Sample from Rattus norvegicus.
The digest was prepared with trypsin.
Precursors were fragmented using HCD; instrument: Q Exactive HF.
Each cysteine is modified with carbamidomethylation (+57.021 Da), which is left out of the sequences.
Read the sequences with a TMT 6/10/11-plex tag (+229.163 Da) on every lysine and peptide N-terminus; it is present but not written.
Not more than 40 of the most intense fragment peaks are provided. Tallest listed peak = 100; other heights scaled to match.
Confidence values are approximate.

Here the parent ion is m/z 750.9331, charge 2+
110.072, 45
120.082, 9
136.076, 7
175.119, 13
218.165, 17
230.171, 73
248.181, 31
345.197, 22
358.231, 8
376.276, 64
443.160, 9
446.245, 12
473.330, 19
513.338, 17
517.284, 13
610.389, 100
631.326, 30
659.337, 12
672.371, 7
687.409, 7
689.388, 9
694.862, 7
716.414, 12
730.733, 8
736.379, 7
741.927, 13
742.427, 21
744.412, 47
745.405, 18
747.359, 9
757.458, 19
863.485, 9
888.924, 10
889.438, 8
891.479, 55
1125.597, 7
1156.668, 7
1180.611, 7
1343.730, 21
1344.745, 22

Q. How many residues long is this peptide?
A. 9 residues.

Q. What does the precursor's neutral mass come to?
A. That works out to 1499.852 Da: (m/z − 1.00728) × 2.

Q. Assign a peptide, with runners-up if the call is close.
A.
1) DTANLFPHK (firm)

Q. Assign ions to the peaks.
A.
mz,ion
376.276,y1
513.338,y2
610.389,y3
757.458,y4
1156.668,y8
345.197,b1
446.245,b2
517.284,b3
631.326,b4
744.412,b5
891.479,b6
1125.597,b8
716.414,a5
863.485,a6
741.927,parent-H2O++
742.427,parent-NH3++
110.072,immonium H
120.082,immonium F
230.171,cleaved tag

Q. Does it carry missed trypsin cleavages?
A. No site was missed.

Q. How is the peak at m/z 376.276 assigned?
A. Identity of m/z 376.276: y1 - the last residue (K), charge 1+.